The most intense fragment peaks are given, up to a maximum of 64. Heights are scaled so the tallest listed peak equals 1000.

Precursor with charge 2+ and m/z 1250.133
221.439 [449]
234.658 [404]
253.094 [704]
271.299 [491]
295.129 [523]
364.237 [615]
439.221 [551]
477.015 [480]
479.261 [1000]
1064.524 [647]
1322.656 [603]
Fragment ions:
int(HD): 253.094
b3: 364.237
b4: 479.261
b10: 1064.524
y11: 1322.656
Assignment: ILHDINSDGVLDEQELEALFTK
Conf.: uncertain, 60%
Lower-ranked matches: none of these, uncertain, 40%

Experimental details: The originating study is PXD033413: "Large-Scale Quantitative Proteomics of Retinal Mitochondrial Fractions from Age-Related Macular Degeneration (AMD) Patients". Sample: Homo sapiens. Sample conditions: material: retinal pigment epithelium, organelle-enriched fraction; clinical group: early AMD (Minnesota Grading System stage 2). Protein digestion was performed with trypsin. Acquisition instrument: Orbitrap Fusion Lumos.